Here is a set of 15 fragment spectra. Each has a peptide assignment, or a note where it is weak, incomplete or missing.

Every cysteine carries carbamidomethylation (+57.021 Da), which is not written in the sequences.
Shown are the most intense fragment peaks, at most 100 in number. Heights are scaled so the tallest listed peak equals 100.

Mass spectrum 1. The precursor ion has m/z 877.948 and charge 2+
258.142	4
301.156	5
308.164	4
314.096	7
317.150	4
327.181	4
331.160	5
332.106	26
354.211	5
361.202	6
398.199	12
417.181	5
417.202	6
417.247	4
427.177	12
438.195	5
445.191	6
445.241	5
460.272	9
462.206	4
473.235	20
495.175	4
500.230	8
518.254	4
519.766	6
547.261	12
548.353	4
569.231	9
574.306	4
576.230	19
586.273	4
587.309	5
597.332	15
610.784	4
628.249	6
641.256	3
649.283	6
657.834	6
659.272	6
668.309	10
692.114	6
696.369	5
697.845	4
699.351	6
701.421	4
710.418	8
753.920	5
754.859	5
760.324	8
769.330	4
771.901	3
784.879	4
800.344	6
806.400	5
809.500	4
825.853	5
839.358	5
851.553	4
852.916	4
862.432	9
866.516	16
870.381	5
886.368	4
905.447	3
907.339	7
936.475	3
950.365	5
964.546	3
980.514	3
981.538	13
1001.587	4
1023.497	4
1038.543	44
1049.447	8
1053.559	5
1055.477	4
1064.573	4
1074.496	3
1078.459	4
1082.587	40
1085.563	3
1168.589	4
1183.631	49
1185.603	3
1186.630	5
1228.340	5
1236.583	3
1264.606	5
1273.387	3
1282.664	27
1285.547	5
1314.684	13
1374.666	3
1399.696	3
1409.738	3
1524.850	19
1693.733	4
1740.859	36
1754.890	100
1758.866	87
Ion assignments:
699.351,y6
1038.543,y9 +PEL
519.766,y9^2
1185.603,y10 +F
1282.664,y11 +P
258.142,b3 +GIS
473.235,b5 +SQ
1168.589,y10-NH3
668.309,b12-H2O^2
445.241,a5
1754.890,p
Shortlist:
#1 GISSQPFPELHCAALK, probability 90%

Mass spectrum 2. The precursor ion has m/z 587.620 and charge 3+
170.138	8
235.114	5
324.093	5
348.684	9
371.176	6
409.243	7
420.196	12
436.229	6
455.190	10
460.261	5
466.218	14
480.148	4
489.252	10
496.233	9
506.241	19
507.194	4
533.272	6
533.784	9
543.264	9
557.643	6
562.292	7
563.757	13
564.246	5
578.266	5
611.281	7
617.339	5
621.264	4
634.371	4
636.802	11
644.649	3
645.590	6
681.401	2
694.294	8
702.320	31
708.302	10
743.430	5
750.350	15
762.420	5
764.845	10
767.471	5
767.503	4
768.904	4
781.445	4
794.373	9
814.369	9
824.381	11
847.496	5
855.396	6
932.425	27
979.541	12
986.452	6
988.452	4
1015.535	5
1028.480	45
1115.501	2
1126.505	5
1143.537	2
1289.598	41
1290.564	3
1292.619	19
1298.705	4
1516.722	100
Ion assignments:
794.373,y6
466.218,y7^2 +H
1028.480,y8 +P
1289.598,y10 +FN
702.320,y11^2 +N
1516.722,y12 +I
506.241,y12^3
824.381,y13^2 +M
750.350,y12-NH3^2
496.233,int FNPH
Shortlist:
#1 IMINFNPHFDLEDR, probability 99%

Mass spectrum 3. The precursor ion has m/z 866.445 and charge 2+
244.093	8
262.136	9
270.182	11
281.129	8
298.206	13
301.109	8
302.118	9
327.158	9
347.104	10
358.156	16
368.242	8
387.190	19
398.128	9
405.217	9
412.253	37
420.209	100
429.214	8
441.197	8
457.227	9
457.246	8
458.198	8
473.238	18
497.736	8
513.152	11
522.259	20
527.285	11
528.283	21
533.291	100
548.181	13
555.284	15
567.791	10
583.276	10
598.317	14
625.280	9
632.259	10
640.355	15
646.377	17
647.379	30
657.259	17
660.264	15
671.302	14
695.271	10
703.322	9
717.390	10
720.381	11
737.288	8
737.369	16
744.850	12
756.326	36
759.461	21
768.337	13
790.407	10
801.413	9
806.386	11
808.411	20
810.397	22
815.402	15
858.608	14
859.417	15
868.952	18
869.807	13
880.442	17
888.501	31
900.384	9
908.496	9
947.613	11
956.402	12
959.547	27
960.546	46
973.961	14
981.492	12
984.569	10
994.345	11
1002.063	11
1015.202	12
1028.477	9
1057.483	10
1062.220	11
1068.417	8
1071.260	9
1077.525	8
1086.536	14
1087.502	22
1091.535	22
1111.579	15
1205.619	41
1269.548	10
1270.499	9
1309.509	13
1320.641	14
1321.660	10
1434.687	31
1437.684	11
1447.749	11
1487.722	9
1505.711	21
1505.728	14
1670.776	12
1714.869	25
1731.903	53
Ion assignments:
420.209,y4
533.291,y5 +L
646.377,y6 +L
759.461,y7 +L
888.501,y8 +E
959.547,y9 +A
1205.619,y11 +DM
1320.641,y12 +D
1434.687,y13 +N
1505.711,y14 +A
412.253,b4
527.285,b5 +D
1487.722,y14-H2O
744.850,y14-NH3^2
625.280,b6-NH3
756.326,b7-NH3
956.402,b9-NH3
387.190,int LGES
Shortlist:
#1 LIANDDMAELLLGESK, probability 99%

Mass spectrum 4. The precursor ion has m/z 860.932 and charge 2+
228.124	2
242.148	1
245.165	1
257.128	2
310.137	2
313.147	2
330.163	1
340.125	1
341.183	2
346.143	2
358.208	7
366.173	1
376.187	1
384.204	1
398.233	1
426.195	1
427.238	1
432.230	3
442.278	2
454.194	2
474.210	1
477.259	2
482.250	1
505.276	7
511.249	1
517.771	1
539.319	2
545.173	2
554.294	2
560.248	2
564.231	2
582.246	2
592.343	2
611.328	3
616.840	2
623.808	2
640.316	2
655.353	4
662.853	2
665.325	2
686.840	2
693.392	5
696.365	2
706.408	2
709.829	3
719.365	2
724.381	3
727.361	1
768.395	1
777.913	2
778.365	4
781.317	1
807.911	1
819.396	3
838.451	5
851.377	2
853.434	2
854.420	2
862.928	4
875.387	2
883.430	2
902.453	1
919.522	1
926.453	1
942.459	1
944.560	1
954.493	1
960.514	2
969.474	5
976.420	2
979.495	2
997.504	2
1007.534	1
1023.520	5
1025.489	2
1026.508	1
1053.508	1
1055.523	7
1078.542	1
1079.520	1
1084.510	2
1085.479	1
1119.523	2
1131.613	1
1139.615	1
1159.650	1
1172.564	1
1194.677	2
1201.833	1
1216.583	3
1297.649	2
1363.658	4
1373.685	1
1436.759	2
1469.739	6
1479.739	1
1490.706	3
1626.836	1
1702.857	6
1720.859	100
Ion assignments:
358.208,y3 +PNK
505.276,y4 +F
838.451,y7 +LGY
1139.615,y10 +TSL
340.125,b3 +HSD
582.246,b5 +EL
883.430,b8 +TSL
1053.508,b10 +LG
1216.583,b11 +Y
1363.658,b12 +F
341.183,y3-NH3
1479.739,y13-NH3
564.231,b5-H2O
1720.859,p
Shortlist:
#1 HSDELTSLLGYFPNK, probability 90%

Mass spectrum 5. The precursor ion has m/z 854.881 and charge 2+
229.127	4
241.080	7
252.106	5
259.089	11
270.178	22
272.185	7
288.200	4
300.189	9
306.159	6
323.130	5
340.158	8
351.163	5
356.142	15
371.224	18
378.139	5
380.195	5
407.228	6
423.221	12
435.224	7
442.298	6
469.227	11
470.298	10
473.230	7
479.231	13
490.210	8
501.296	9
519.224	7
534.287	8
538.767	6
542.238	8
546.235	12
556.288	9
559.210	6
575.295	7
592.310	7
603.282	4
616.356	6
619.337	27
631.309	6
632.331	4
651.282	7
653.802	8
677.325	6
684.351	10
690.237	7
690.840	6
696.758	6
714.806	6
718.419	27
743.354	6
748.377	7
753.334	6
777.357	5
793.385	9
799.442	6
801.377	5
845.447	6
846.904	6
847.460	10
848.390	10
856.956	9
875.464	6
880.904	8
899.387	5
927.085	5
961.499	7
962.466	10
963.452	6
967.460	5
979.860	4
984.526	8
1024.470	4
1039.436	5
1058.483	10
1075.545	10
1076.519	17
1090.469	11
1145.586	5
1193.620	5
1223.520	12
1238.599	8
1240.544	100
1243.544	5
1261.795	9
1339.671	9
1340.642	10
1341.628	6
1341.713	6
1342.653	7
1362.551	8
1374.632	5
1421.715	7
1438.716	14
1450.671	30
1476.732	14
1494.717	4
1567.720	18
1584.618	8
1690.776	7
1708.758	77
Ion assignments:
351.163,y3 +FGQ
1240.544,y10
1450.671,y12 +PI
259.089,b2 +EE
356.142,b3 +P
469.227,b4 +I
753.334,b12^2
1223.520,y10-NH3
241.080,b2-H2O
1708.758,p
Shortlist:
#1 EEPIPCTAHWHFGQ, probability 90%

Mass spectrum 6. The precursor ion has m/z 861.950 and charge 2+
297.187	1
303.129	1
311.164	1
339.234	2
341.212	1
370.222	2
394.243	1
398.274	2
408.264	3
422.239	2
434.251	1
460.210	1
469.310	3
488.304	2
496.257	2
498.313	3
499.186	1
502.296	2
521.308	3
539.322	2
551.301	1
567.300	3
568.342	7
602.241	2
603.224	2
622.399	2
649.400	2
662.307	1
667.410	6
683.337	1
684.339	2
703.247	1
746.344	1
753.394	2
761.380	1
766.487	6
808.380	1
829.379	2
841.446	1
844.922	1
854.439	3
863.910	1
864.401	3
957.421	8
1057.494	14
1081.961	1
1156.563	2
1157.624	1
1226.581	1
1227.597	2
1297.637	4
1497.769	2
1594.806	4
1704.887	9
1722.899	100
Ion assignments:
496.257,y4
567.300,y5 +A
957.421,y9
1226.581,y12 +AVV
1297.637,y13 +A
1497.769,y15 +SI
1594.806,y16 +P
568.342,b6
667.410,b7 +V
766.487,b8 +V
408.264,b4-H2O
649.400,b7-H2O
1722.899,p
539.322,int PSIAAV
Shortlist:
#1 KPSIAAVVGSMDAHPSR, probability 99%

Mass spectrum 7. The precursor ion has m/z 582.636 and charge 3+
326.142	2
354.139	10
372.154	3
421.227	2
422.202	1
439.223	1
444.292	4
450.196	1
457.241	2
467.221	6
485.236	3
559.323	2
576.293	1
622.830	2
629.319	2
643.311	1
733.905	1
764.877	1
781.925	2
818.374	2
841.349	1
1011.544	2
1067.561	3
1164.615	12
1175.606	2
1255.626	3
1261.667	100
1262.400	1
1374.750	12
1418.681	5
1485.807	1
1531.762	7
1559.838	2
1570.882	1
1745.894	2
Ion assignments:
444.292,y4
559.323,y5 +D
1067.561,y10
1164.615,y11 +P
1261.667,y12 +P
1374.750,y13 +L
1559.838,y15 +GQ
372.154,b4
485.236,b5 +L
622.830,y12-NH3^2
354.139,b4-H2O
467.221,b5-H2O
457.241,a5
1745.894,p
Shortlist:
#1 EGGQLPPGHSVQDGVLR, probability 90%

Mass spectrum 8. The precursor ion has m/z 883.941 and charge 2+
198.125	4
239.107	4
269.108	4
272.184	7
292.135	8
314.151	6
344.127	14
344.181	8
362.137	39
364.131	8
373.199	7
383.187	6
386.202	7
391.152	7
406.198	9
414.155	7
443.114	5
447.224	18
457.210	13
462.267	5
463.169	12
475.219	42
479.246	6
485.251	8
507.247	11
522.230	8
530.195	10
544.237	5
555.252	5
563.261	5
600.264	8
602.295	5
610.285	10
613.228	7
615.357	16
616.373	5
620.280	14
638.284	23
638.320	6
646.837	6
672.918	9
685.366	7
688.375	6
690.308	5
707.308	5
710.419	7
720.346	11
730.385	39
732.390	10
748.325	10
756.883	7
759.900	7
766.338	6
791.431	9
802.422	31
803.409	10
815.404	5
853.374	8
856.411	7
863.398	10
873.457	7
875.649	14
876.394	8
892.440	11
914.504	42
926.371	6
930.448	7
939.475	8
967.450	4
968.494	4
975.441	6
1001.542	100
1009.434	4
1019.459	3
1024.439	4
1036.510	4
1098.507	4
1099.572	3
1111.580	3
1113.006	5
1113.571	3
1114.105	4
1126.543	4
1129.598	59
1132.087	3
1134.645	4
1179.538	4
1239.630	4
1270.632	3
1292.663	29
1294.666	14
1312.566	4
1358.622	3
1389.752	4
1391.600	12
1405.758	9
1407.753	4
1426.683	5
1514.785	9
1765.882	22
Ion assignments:
615.357,y5
730.385,y6 +D
914.504,y8 +LA
1001.542,y9 +S
1129.598,y10 +Q
1292.663,y11 +Y
646.837,y11^2
1405.758,y12 +L
362.137,b3 +MTE
475.219,b4 +L
638.284,b5 +Y
766.338,b6 +Q
853.374,b7 +S
485.251,y4-NH3
1111.580,y10-H2O
638.320,y11-NH3^2
344.127,b3-H2O
457.210,b4-H2O
620.280,b5-H2O
748.325,b6-H2O
447.224,a4
344.181,int TEL
406.198,int ELY
507.247,int TELY
Shortlist:
#1 MTELYQSLADLNNVR, probability 99%

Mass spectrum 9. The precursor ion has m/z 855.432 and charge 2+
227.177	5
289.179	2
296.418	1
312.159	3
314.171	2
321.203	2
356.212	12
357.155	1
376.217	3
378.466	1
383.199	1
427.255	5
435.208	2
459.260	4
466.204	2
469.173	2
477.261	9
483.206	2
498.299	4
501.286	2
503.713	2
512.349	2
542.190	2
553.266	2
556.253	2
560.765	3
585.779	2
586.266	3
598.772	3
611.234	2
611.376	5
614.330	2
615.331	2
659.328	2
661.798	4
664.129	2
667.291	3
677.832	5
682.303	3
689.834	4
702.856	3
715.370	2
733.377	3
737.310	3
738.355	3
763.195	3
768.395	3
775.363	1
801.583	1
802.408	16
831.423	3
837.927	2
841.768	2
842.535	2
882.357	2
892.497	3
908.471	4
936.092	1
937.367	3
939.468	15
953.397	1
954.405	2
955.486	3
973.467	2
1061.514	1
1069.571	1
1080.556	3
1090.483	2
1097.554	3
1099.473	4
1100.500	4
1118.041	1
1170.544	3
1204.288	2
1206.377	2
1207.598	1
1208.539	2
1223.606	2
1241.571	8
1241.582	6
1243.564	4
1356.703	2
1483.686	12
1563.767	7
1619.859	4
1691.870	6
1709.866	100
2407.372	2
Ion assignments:
376.217,y4
477.261,y5 +T
614.330,y6 +H
715.370,y7 +T
802.408,y8 +S
939.468,y9 +H
1170.544,y11 +AC
585.779,y11^2
1241.571,y12 +A
677.832,y13^2 +I
1483.686,y14 +E
227.177,b2 +II
356.212,b3 +E
611.376,b6 +IAA
908.471,b8 +CH
1563.767,b15
459.260,y5-H2O
1709.866,p
314.171,int EIA
427.255,int IEIA
Shortlist:
#1 IIEIAACHSTHTSAAK, probability 99%

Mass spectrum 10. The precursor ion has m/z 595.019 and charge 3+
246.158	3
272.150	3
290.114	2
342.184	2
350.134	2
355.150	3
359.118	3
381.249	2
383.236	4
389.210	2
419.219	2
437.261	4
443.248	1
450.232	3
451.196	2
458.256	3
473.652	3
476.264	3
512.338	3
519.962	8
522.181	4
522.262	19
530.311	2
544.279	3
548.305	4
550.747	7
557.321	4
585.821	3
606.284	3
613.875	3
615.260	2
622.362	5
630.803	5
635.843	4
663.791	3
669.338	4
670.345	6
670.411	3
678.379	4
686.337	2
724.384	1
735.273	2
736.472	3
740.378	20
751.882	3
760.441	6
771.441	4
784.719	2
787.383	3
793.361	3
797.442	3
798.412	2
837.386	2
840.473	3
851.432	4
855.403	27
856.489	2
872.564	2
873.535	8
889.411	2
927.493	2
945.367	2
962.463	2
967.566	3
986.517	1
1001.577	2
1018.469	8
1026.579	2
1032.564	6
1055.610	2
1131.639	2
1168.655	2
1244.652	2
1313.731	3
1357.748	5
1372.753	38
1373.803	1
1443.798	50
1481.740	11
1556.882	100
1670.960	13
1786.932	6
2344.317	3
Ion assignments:
760.441,y7
873.535,y8 +L
437.261,y8^2
1001.577,y9 +Q
622.362,y11^2 +LE
1372.753,y12 +E
1443.798,y13 +A
1556.882,y14 +L
557.321,y5-H2O
856.489,y8-NH3
678.379,y12-NH3^2
Shortlist:
#1 ILLAELEQLKGQGKSR, probability 90%

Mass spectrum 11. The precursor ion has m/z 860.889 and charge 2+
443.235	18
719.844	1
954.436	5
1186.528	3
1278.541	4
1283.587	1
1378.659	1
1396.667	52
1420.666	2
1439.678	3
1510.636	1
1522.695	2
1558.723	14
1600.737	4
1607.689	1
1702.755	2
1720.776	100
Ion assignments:
1278.541,y11
1510.636,y13 +TM
1607.689,y14 +P
443.235,b4
1720.776,p
Shortlist:
#1 IPTMGCLDLPGEDM(+15.99)R, probability 55%

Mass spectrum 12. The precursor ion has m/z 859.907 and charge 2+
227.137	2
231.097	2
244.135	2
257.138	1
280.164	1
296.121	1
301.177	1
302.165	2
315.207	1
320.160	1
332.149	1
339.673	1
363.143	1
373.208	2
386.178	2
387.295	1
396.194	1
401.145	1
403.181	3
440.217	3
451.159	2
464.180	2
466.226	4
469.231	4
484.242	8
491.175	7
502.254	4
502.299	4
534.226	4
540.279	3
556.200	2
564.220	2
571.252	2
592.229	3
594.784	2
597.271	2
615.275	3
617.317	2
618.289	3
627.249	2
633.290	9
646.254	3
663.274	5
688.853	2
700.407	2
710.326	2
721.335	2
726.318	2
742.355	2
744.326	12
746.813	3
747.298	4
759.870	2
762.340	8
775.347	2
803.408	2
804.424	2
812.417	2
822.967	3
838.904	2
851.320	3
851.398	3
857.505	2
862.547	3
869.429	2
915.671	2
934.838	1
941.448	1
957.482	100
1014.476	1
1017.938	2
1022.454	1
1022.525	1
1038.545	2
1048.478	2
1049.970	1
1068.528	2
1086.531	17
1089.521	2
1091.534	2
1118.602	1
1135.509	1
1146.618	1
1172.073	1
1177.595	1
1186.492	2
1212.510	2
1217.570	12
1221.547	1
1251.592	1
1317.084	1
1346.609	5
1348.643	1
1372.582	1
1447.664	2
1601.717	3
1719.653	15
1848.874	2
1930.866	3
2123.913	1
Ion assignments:
502.299,y4
617.317,y5 +D
803.408,y6 +W
957.482,y8 +PG
1086.531,y9 +E
1217.570,y10 +M
1346.609,y11 +E
1447.664,y12 +T
373.208,b4
502.254,b5 +E
633.290,b6 +M
762.340,b7 +E
1068.528,y9-H2O
1601.717,y14-H2O
484.242,b5-H2O
615.275,b6-H2O
744.326,b7-H2O
851.398,p-NH3^2
231.097,int TE
332.149,int TTE
403.181,int ATTE
Shortlist:
#1 VATTEMEPGWDDLVR, probability 99%

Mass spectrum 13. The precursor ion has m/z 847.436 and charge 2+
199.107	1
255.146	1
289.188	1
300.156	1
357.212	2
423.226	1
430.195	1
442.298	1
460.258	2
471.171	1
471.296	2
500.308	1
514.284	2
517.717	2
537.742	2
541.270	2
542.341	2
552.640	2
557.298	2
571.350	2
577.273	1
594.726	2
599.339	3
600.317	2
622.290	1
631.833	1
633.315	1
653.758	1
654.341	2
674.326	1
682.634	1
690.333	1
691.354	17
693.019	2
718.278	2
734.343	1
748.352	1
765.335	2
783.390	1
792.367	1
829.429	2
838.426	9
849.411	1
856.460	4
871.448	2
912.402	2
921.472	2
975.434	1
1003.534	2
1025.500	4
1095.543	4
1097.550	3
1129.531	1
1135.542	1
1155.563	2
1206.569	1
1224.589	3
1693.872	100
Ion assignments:
691.354,y7
838.426,y8 +F
1095.543,y10 +AW
1224.589,y11 +E
783.390,y14^2 +LDL
357.212,b3 +KLD
599.339,b5 +LE
856.460,b7 +AW
1003.534,b8 +F
577.273,y6-NH3
674.326,y7-NH3
1206.569,y11-H2O
571.350,a5
1693.872,p
Shortlist:
#1 KLDLEAWFPGSGAFR, probability 90%

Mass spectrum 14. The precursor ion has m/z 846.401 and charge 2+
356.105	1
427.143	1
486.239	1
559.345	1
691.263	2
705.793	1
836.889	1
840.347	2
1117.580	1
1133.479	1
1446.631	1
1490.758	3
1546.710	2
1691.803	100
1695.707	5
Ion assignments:
559.345,y5
1117.580,y10
1133.479,b10
1446.631,b13 +ALE
1691.803,p
Shortlist:
#1 SDEDKDKEGEALEVK, probability 60%

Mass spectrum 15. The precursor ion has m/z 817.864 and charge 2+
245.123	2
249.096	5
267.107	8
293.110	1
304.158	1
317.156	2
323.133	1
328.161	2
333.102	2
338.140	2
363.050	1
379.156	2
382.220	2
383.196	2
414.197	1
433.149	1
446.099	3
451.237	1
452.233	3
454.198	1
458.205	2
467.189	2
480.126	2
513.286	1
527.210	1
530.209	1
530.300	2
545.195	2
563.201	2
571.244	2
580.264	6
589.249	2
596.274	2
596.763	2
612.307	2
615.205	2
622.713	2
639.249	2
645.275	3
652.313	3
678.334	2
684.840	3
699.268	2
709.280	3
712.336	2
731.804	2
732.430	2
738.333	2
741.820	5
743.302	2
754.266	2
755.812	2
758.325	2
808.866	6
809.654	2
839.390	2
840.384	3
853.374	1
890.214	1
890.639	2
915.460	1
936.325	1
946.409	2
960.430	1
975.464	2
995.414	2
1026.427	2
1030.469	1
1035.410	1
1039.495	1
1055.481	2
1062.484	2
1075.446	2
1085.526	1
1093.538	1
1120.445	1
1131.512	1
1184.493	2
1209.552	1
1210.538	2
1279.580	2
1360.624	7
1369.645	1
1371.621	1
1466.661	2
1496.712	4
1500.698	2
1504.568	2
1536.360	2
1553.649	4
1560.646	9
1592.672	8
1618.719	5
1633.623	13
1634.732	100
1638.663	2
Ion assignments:
304.158,y2 +ER
596.274,y4 +YE
738.333,y6 +AA
839.390,y7 +T
1055.481,y9 +TD
1184.493,y10 +E
267.107,b2 +HE
338.140,b3 +A
451.237,b4 +I
580.264,b5 +E
1279.580,y11-H2O
249.096,b2-H2O
808.866,p-H2O^2
Shortlist:
#1 HEAIETDTAAYEER, probability 90%

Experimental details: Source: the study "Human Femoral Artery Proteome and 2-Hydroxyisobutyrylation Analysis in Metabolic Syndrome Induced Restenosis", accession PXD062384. Organism(s): Homo sapiens. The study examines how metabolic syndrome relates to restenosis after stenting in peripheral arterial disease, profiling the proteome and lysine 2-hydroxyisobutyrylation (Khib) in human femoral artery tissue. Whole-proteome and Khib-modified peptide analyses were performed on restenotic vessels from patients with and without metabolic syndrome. Tissue ground in liquid nitrogen, lysed in Triton X-100 buffer with protease inhibitors, acetone precipitated, trypsin digested, reduced and alkylated, desalted on Strata X SPE; Khib peptide enrichment for the modification analysis; timsTOF Pro LC-MS/MS. Proteolysis: trypsin. Spectra were acquired on timsTOF Pro. Peaks come from MaxQuant's processed lists, in which most multiply charged fragments are given as 1+.